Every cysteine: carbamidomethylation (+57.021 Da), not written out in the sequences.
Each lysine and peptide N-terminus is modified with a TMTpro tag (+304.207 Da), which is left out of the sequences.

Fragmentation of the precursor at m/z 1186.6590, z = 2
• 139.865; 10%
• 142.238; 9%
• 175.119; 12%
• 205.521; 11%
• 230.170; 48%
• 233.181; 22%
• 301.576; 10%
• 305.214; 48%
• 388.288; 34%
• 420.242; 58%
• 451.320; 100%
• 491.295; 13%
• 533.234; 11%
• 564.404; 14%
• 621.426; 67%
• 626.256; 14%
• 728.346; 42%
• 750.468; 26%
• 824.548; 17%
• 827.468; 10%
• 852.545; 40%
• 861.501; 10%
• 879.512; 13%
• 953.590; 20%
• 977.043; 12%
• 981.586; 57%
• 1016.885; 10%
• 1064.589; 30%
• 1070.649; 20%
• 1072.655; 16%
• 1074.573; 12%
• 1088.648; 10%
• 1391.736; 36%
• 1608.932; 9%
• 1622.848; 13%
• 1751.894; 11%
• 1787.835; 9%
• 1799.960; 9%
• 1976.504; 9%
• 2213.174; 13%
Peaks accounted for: 305.21 tag ion; 420.24 b1; 451.32 y1; 564.40 y2; 621.43 y3; 750.47 y4; 824.55 a2; 852.55 b2; 861.50 y5-H2O; 879.51 y5; 953.59 a3; 977.04 y12++; 981.59 b3; 1064.59 y7; 1391.74 y10; 1622.85 b9; 1751.89 b10
Best hit: DKEPTEGQEEGLK - 0.99
Mods: only the fixed ones; Chemical formula: C84[13C]21H173N19[15N]6O35; Monoisotopic mass: 2371.3053 Da; Precursor mass error: -0.8 ppm; Organism: Rattus norvegicus; Precursor neutral mass: 2371.303 Da; Stretches of unproven order: P4-E6, G7-Q8

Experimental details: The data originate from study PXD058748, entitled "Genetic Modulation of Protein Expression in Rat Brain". Origin (species): Rattus norvegicus. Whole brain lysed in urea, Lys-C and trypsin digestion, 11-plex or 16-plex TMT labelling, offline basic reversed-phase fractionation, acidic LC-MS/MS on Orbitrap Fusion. Conditions of this sample: material: whole brain. The proteins were cleaved with trypsin. These are HCD spectra acquired on Orbitrap Fusion.